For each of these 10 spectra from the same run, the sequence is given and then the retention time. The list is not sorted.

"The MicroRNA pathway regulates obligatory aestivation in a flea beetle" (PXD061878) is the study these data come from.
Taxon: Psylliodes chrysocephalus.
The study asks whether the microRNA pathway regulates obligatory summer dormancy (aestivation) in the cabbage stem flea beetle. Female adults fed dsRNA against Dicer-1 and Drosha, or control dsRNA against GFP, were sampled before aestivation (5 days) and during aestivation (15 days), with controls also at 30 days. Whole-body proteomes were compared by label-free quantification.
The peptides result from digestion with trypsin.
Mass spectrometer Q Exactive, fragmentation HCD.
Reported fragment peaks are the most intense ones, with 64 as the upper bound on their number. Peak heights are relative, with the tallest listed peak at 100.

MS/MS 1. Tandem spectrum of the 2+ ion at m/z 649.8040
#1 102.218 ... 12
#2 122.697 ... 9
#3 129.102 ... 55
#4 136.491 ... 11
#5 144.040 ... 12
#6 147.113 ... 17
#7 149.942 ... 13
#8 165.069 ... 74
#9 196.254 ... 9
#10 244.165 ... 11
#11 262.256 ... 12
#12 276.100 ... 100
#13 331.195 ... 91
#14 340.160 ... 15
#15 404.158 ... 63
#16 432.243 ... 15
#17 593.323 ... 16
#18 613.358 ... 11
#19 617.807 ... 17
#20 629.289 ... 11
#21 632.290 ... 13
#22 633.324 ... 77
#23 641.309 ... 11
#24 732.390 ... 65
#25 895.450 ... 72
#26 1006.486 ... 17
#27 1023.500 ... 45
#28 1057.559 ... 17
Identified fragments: 147.113 is y1 +K; 331.195 is y3 +PS; 432.243 is y4 +T; 633.324 is y6 +SN; 732.390 is y7 +V; 895.450 is y8 +Y; 1023.500 is y9 +Q; 276.100 is b2 +M(ox)Q; 404.158 is b3 +Q; 129.102 is y1-H2O; 1006.486 is y9-NH3; 340.160 is b3-CH4SO; 617.807 is p-CH4SO++
Proposed peptides: {"M(ox)QQYVSNTPSK": 0.99}
Recorded at 15.0 min

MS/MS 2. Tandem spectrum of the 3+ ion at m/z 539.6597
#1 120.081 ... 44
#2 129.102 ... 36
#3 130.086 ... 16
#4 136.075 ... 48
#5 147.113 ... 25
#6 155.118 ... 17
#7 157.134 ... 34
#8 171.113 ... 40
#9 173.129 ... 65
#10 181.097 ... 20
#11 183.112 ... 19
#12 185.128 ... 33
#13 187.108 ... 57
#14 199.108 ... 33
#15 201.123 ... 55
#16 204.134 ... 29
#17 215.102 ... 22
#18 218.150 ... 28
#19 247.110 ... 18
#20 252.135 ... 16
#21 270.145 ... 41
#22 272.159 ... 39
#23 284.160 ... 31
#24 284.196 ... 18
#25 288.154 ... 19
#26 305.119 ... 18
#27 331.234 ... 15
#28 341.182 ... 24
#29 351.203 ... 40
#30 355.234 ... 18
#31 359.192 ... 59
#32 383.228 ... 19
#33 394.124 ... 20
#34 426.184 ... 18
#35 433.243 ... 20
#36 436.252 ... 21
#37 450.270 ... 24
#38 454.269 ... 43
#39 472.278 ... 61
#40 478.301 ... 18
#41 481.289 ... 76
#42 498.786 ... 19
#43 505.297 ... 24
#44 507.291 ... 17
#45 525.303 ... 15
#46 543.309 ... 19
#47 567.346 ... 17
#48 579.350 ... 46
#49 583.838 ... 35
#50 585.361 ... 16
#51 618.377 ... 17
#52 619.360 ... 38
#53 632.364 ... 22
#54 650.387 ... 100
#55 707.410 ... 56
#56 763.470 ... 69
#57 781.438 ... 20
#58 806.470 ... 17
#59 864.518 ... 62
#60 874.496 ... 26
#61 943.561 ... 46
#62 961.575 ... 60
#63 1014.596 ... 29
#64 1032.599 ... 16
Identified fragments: 147.113 is y1 +K; 218.150 is y2 +A; 331.234 is y3 +L; 478.301 is y4 +F; 579.350 is y5 +T; 650.387 is y6 +A; 763.470 is y7 +L; 864.518 is y8 +T; 961.575 is y9 +P; 481.289 is y9++; 1032.599 is y10 +A; 201.123 is b2 +IS; 472.278 is b5 +TVA; 585.361 is b6 +I; 129.102 is y1-H2O; 130.086 is y1-NH3; 943.561 is y9-H2O; 1014.596 is y10-H2O; 183.112 is b2-H2O; 284.160 is b3-H2O; 383.228 is b4-H2O; 454.269 is b5-H2O; 567.346 is b6-H2O; 173.129 is a2; 157.134 is int(AI-CO); 171.113 is int(VA); 181.097 is int(PT-H2O); 185.128 is int(AI); 199.108 is int(PT); 252.135 is int(APT-H2O); 270.145 is int(APT); 272.159 is int(TVA); 284.196 is int(VAI); 288.154 is int(STV); 355.234 is int(VAIA); 359.192 is int(STVA); 433.243 is int(LATF); 120.081 is imm. F
Proposed peptides: {"ISTVAIAPTLATFLAK": 0.99}
Recorded at 76.2 min

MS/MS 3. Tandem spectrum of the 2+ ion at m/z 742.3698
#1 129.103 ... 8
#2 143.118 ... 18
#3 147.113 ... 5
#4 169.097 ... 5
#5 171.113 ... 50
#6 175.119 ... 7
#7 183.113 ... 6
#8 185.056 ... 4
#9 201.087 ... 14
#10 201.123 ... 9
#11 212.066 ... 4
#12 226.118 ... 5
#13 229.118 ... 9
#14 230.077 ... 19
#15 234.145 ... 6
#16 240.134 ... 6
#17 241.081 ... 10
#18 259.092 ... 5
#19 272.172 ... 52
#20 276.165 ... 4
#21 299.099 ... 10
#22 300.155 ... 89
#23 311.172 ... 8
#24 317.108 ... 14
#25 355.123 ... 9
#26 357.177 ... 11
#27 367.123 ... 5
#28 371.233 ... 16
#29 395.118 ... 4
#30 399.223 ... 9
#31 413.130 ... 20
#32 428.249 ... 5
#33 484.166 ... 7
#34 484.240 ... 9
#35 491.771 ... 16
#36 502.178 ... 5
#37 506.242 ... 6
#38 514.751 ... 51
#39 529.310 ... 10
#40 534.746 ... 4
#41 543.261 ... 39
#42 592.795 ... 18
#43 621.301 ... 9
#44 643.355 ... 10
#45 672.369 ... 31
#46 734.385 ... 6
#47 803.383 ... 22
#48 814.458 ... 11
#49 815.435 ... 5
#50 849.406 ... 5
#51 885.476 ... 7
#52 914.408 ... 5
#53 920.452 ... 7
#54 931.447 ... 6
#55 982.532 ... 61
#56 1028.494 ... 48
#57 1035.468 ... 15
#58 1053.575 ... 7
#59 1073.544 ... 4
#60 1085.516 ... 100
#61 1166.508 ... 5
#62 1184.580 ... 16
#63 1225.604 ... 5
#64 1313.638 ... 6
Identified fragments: 175.119 is y1 +R; 272.172 is y2 +P; 529.310 is y5 +GTV; 643.355 is y6 +N; 803.383 is y7 +C(cam); 931.447 is y8 +Q; 1028.494 is y9 +P; 514.751 is y9++; 1085.516 is y10 +G; 543.261 is y10++; 1184.580 is y11 +V; 592.795 is y11++; 1313.638 is y12 +E; 171.113 is b2 +VA; 300.155 is b3 +E; 399.223 is b4 +V; 914.408 is y8-NH3; 506.242 is y9-NH3++; 534.746 is y10-NH3++; 143.118 is a2; 183.113 is int(TV-H2O); 201.087 is int(AE); 201.123 is int(TV); 226.118 is int(PQ); 229.118 is int(EV); 357.177 is int(AEVG)
Proposed peptides: {"VAEVGPQC(cam)NGTVPR": 0.99}
Recorded at 21.7 min

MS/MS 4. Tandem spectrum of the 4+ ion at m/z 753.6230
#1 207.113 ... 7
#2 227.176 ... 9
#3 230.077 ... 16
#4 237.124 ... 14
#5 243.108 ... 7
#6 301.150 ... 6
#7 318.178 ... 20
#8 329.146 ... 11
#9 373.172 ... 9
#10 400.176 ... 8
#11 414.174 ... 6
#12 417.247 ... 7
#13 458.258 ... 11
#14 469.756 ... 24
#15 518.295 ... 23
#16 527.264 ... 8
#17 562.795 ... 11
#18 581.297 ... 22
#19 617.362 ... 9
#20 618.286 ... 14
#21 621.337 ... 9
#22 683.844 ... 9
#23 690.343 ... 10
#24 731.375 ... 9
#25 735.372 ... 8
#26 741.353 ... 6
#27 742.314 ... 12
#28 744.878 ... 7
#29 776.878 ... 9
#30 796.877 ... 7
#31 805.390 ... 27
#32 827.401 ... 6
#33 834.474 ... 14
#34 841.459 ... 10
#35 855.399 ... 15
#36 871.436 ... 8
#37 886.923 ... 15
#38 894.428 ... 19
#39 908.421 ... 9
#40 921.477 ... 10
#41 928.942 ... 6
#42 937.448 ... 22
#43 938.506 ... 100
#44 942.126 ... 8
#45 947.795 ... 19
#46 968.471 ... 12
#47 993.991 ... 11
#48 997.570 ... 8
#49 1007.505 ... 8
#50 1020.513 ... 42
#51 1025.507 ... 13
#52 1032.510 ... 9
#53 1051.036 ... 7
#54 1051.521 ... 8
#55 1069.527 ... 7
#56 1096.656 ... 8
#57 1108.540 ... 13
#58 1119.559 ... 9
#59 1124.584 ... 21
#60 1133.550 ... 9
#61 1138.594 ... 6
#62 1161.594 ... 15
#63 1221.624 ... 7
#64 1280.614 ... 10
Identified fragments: 318.178 is y3 +NGK; 417.247 is y4 +V; 518.295 is y5 +T; 617.362 is y6 +V; 841.459 is y8 +SH; 938.506 is y9 +P; 469.756 is y9++; 1124.584 is y10 +W; 562.795 is y10++; 683.844 is y12++ +NQ; 776.878 is y14++ +GE; 805.390 is y15++ +G; 886.923 is y16++ +Y; 937.448 is y17++ +T; 993.991 is y18++ +I; 871.436 is y23+++; 947.795 is y25+++ +ND; 1025.507 is b9; 1138.594 is b10 +I; 301.150 is y3-NH3; 921.477 is y9-NH3; 796.877 is y15-NH3++; 928.942 is y17-NH3++; 1007.505 is b9-H2O; 1221.624 is b11-H2O; 227.176 is int(LI); 230.077 is int(ND); 243.108 is int(NQ); 329.146 is int(NDV); 527.264 is int(EFHL); 621.337 is int(PSHVTV)
Proposed peptides: {"GINDVEFHLITYGGENQWPSHVTVNGK": 0.99}
Recorded at 57.7 min

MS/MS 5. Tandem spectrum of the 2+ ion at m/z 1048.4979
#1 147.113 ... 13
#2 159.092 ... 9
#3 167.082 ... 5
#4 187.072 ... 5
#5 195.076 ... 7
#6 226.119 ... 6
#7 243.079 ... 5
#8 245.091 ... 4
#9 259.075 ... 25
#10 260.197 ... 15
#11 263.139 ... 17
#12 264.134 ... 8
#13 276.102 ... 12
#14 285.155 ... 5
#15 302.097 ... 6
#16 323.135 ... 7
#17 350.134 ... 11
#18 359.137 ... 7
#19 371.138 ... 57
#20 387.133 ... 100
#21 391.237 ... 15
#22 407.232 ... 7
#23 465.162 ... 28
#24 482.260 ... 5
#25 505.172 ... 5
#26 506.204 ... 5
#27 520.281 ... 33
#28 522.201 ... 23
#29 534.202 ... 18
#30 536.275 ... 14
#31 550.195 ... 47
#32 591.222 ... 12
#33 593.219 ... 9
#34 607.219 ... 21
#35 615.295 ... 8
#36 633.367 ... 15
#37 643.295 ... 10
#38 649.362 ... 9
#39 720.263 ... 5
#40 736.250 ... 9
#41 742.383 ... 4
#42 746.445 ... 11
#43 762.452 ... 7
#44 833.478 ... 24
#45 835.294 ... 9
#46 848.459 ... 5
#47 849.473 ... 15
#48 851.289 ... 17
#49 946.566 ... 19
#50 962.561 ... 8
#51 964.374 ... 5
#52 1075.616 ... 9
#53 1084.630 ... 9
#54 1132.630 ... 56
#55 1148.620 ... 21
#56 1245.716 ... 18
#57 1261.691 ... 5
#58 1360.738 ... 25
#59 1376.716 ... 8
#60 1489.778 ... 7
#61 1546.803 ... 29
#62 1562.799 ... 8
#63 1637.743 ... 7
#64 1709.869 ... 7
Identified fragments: 147.113 is y1 +K; 260.197 is y2 +L; 391.237 is y3 +M; 520.281 is y4 +E; 633.367 is y5 +I; 746.445 is y6 +L; 833.478 is y7 +S; 946.566 is y8 +L; 1075.616 is y9 +E; 1132.630 is y10 +G; 1245.716 is y11 +L; 1360.738 is y12 +D; 1489.778 is y13 +E; 1546.803 is y14 +G; 1709.869 is y15 +Y; 259.075 is b2 +(pyro)-QM(ox); 387.133 is b3 +Q; 550.195 is b4 +Y; 607.219 is b5 +G; 851.289 is b7 +ED; 964.374 is b8 +L; 195.076 is b2-CH4SO; 323.135 is b3-CH4SO; 359.137 is a3; 522.201 is a4; 187.072 is int(GE); 276.102 is int(M(ox)Q); 302.097 is int(GED); 350.134 is int(YGE); 465.162 is int(YGED)
Proposed peptides: {"(pyro)-QM(ox)QYGEDLGELSLIEMLK": 0.99}
Recorded at 93.5 min

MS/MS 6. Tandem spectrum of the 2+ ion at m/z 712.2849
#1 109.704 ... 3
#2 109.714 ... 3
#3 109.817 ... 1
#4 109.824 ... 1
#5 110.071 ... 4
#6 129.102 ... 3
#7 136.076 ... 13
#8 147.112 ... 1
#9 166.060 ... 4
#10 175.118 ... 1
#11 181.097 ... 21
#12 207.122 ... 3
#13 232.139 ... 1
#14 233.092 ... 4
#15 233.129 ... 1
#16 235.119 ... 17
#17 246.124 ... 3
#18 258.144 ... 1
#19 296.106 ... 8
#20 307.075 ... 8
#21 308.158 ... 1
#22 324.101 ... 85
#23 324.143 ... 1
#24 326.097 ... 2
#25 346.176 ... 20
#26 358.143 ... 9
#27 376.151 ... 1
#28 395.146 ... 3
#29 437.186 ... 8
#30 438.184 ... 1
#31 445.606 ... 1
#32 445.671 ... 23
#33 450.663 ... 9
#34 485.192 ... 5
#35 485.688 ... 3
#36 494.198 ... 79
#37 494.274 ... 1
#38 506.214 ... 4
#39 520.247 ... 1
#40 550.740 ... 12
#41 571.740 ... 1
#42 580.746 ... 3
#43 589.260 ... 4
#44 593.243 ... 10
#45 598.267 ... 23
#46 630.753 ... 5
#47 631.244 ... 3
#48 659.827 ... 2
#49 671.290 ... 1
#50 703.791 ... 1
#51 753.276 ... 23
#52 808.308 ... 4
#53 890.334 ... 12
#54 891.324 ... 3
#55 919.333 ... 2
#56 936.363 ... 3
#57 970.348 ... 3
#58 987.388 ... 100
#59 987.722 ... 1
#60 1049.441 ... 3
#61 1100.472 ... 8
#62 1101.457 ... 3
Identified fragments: 175.118 is y1 +R; 232.139 is y2 +G; 506.214 is y5 +GGC(cam); 593.243 is y6 +S; 753.276 is y7 +C(cam); 890.334 is y8 +H; 445.671 is y8++; 987.388 is y9 +P; 494.198 is y9++; 1100.472 is y10 +I; 550.740 is y10++; 630.753 is y11++ +C(cam); 324.101 is b2 +YC(cam); 437.186 is b3 +I; 671.290 is b5 +PH; 485.192 is y9-H2O++; 485.688 is y9-NH3++; 296.106 is a2; 207.122 is int(PH-CO); 235.119 is int(PH); 110.071 is imm. H; 136.076 is imm. Y
Proposed peptides: {"YC(cam)IPHC(cam)SGGC(cam)GR": 0.99}
Recorded at 17.3 min

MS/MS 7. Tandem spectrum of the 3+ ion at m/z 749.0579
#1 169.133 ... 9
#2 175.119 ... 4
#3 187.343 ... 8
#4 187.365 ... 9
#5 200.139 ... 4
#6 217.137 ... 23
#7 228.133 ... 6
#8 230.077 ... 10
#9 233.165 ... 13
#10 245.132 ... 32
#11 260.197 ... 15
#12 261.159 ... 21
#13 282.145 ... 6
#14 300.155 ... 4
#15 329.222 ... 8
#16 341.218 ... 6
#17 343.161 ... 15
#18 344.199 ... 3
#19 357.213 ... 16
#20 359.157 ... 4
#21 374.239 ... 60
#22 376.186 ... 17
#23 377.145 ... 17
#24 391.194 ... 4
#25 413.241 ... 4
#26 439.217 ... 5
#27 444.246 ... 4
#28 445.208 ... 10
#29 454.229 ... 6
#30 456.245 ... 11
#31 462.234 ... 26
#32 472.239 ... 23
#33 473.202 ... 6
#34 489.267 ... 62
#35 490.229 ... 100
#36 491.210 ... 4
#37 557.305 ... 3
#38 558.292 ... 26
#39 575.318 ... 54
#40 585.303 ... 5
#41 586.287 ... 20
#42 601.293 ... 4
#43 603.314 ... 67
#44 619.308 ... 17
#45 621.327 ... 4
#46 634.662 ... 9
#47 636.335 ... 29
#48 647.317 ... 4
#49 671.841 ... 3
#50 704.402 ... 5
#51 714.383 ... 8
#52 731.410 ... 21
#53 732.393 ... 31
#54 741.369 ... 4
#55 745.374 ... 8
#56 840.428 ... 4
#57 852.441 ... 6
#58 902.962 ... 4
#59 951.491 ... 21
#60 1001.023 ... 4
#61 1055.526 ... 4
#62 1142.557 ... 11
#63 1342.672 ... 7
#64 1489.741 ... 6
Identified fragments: 175.119 is y1 +R; 391.194 is y3 +TD; 741.369 is y6 +NHV; 840.428 is y7 +V; 1055.526 is y9 +SQ; 1142.557 is y10 +S; 1342.672 is y12 +SI; 671.841 is y12++; 1489.741 is y13 +F; 745.374 is y13++; 852.441 is y15++ +TI; 902.962 is y16++ +T; 951.491 is y17++ +P; 634.662 is y17+++; 1001.023 is y18++ +V; 245.132 is b2 +IM; 344.199 is b3 +V; 217.137 is a2
Proposed peptides: {"IMVPTTIFSISSQVNHVTDR": 0.99}
Recorded at 64.3 min

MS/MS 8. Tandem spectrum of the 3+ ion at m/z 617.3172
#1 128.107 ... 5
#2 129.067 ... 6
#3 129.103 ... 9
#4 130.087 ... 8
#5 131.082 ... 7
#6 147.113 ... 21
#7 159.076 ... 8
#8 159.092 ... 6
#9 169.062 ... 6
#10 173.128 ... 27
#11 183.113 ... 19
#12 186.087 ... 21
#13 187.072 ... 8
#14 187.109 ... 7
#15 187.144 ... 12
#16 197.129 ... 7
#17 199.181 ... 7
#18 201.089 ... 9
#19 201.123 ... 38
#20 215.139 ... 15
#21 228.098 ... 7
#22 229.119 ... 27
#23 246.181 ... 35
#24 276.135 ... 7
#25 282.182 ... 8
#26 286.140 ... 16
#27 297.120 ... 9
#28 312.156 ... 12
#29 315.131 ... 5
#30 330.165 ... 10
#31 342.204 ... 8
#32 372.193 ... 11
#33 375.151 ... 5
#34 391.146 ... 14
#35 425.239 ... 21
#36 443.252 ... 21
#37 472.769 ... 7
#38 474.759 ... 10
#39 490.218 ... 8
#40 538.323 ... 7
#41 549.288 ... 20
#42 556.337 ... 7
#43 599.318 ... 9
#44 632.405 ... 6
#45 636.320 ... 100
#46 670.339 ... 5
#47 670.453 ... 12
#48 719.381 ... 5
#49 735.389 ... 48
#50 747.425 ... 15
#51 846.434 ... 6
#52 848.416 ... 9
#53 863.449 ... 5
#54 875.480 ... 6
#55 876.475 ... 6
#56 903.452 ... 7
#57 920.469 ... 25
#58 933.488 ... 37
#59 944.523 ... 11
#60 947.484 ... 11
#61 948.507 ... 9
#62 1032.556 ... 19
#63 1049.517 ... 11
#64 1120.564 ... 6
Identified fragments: 147.113 is y1 +K; 246.181 is y2 +V; 549.288 is y5 +STD; 636.320 is y6 +S; 735.389 is y7 +V; 863.449 is y8 +Q; 920.469 is y9 +G; 1049.517 is y10 +E; 1120.564 is y11 +A; 229.119 is b2 +ID; 342.204 is b3 +I; 443.252 is b4 +T; 556.337 is b5 +L; 129.103 is y1-H2O; 130.087 is y1-NH3; 903.452 is y9-NH3; 425.239 is b4-H2O; 538.323 is b5-H2O; 201.123 is a2; 131.082 is int(SA-CO); 159.076 is int(SA); 169.062 is int(EG-H2O); 186.087 is int(GQ); 187.072 is int(EG); 187.109 is int(VS); 187.144 is int(IT-CO); 197.129 is int(IT-H2O); 201.089 is int(AE); 215.139 is int(IT); 297.120 is int(EGQ-H2O); 312.156 is int(DIT-H2O); 315.131 is int(EGQ); 330.165 is int(DIT); 375.151 is int(SSAE); 391.146 is int(SSTD)
Proposed peptides: {"IDITLSSAEGQVSSTDVK": 0.99}
Recorded at 47.4 min

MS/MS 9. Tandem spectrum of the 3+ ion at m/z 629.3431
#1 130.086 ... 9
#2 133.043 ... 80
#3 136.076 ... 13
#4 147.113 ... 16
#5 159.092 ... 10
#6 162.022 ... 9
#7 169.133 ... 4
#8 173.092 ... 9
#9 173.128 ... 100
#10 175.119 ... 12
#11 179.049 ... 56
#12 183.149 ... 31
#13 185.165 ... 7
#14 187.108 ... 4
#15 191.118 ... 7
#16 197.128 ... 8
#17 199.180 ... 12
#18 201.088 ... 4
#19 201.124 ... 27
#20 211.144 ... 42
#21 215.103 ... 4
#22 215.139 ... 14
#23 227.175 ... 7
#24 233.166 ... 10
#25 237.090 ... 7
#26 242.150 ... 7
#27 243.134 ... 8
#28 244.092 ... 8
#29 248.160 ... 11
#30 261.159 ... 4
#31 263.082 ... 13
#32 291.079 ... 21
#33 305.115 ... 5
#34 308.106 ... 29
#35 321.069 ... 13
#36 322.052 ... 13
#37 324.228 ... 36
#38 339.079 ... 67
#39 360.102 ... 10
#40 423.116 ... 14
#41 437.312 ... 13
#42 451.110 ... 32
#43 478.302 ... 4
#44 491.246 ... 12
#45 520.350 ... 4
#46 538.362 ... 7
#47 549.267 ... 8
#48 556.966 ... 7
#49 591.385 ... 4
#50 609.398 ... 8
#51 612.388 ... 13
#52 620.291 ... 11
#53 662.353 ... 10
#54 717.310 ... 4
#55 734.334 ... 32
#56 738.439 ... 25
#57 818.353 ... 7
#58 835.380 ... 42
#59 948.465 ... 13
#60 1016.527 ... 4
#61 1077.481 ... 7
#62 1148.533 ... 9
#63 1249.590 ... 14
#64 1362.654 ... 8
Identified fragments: 147.113 is y1 +K; 248.160 is y2 +T; 491.246 is y4 +NE; 620.291 is y5 +E; 734.334 is y6 +N; 835.380 is y7 +T; 948.465 is y8 +L; 1249.590 is y11 +TAE; 201.124 is b2 +SI; 130.086 is y1-NH3; 717.310 is y6-NH3; 818.353 is y7-NH3; 173.128 is a2; 324.228 is int(IPL); 437.312 is int(IPLL); 538.362 is int(PLLLT); 609.398 is int(PLLLTA)
Proposed peptides: {"SIPLLLTAELTNENETK": 0.99}
Recorded at 68.5 min

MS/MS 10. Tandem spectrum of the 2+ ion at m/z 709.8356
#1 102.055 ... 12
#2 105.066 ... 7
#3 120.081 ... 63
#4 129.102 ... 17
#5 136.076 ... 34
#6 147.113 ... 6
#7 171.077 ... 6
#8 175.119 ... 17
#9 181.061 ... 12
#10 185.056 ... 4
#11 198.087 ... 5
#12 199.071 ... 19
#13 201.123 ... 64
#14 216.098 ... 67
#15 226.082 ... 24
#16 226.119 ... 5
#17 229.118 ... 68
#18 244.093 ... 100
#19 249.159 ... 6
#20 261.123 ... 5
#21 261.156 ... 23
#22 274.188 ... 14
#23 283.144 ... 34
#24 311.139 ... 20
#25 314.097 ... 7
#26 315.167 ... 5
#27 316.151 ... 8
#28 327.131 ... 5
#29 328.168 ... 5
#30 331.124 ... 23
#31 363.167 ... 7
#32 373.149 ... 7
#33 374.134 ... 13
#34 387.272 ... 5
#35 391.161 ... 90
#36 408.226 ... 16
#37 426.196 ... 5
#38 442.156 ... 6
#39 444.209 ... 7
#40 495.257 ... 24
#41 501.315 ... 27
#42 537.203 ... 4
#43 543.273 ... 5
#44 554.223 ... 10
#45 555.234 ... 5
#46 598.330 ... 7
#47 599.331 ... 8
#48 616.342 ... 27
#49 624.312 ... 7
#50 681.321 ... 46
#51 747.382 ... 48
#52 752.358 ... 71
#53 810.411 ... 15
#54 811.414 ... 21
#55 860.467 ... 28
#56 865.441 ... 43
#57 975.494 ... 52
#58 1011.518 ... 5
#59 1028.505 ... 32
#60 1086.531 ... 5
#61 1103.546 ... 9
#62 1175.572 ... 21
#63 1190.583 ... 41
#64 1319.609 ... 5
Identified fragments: 147.113 is y1 +K; 261.156 is y3 +GG; 408.226 is y4 +F; 495.257 is y5 +S; 681.321 is y7 +GE; 752.358 is y8 +A; 865.441 is y9 +I; 1028.505 is y10 +Y; 1175.572 is y11 +F; 244.093 is b2 +NE; 391.161 is b3 +F; 554.223 is b4 +Y; 129.102 is y1-H2O; 226.082 is b2-H2O; 373.149 is b3-H2O; 374.134 is b3-NH3; 537.203 is b4-NH3; 216.098 is a2; 363.167 is a3; 283.144 is int(FY-CO); 311.139 is int(FY); 102.055 is imm. E; 120.081 is imm. F; 136.076 is imm. Y
Proposed peptides: {"NEFYIAGESFGGK": 0.99}
Recorded at 45.5 min